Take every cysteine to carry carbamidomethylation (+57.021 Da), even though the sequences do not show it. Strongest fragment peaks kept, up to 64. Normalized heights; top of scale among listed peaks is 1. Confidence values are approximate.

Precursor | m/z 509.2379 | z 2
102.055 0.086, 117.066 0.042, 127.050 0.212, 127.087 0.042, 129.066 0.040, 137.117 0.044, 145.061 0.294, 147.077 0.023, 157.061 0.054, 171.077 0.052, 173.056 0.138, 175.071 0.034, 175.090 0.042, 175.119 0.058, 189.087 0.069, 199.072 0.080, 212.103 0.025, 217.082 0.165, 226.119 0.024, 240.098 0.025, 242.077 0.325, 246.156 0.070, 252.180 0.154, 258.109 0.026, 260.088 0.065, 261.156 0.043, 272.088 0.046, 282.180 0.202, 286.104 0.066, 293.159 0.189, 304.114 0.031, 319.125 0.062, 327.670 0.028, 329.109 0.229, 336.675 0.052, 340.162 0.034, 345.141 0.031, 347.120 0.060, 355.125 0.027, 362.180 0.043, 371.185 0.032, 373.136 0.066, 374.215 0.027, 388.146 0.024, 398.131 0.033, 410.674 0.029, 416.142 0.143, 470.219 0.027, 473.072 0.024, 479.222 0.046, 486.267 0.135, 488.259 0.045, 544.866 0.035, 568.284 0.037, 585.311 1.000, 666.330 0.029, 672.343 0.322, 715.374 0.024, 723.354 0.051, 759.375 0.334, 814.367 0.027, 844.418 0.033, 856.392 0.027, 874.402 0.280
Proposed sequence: [Acetyl]-TDSSPNQAR
Certainty: 90%
Other possibilities: nothing close
Precursor error: +8.8 ppm
Matched intensity: 43%
From protein: Polypyrimidine tract-binding protein 1 (PTBP1, P26599)
Residues whose order the peaks leave open: none
Ions assigned: 147.077 (SS-CO internal) | 157.061 (SS-H2O internal) | 175.071 (SS internal) | 175.119 (y1) | 212.103 (PN internal) | 246.156 (y2) | 293.159 (y5^2) | 327.670 (y6-H2O^2) | 336.675 (y6^2) | 340.162 (PNQ internal) | 371.185 (y7-H2O^2) | 374.215 (y3) | 488.259 (y4) | 568.284 (y5-NH3) | 585.311 (y5) | 672.343 (y6) | 759.375 (y7) | 856.392 (y8-H2O) | 874.402 (y8)

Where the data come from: Derived from Homo sapiens. Peptides were produced with trypsin as the protease. Fragment ions were generated by HCD.